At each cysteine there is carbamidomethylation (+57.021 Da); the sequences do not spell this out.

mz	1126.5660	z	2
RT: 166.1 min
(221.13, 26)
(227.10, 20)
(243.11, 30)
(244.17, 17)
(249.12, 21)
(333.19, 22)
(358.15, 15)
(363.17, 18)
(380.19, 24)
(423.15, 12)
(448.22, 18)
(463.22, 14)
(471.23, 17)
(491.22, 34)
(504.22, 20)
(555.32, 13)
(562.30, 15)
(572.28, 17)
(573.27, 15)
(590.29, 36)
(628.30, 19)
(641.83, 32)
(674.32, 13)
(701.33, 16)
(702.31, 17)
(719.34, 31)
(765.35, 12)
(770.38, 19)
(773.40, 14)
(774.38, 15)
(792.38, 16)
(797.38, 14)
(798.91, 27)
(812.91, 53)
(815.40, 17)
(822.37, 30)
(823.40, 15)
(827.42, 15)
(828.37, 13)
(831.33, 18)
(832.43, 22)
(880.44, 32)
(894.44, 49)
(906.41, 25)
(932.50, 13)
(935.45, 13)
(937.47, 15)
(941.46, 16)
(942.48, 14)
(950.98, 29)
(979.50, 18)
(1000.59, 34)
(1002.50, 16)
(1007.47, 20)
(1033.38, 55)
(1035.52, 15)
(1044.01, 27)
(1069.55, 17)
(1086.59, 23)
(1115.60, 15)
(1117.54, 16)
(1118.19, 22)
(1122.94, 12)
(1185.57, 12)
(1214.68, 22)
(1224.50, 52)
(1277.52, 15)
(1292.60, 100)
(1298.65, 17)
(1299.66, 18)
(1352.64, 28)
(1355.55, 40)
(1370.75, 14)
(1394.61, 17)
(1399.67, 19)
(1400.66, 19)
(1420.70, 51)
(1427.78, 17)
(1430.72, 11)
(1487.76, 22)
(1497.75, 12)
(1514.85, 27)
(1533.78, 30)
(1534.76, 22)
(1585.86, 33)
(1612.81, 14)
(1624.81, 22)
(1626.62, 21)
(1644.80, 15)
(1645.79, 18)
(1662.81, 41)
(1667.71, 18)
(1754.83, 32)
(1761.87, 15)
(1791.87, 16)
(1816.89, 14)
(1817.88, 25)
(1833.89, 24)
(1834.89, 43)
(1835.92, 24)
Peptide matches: {"TFNQVEIKPEMIGHYLGEF": "99%"}
Modifications: none
Monoisotopic mass: 2251.0983 Da
Intensity explained: 46%
Source protein: Small ribosomal subunit protein uS19 (RPS15, P62841)
Taxon: Homo sapiens
Observed mass: 2251.117 Da
Residues the ladder does not order: T1-F2, P9-M11
Peaks accounted for:
ion	m/z
a(2)	221.13
int PE	227.10
int NQ	243.11
b(2)	249.12
int GHY	358.15
b(3)	363.17
int YLGE	463.22
int PEMI	471.23
b(4)	491.22
b(5)-H2O	572.28
b(5)-NH3	573.27
b(5)	590.29
y(5)	628.30
b(6)-H2O	701.33
b(6)-NH3	702.31
b(6)	719.34
y(6)	765.35
b(14)^2	812.91
b(7)-NH3	815.40
y(7)	822.37
y(14)-NH3^2	823.40
b(7)	832.43
b(15)^2	894.44
y(8)	935.45
b(16)-NH3^2	942.48
b(16)^2	950.98
b(17)^2	979.50
y(17)^2	1002.50
b(18)-NH3^2	1035.52
b(18)^2	1044.01
p-H2O^2	1117.54
y(11)	1292.60
b(11)-H2O	1299.66
y(12)	1420.70
b(12)	1430.72
b(13)	1487.76
y(13)	1533.78
b(14)	1624.81
y(14)-H2O	1644.80
y(14)-NH3	1645.79
y(14)	1662.81
y(15)	1761.87

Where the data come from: Sample origin: Homo sapiens. MS/MS fragmentation: HCD.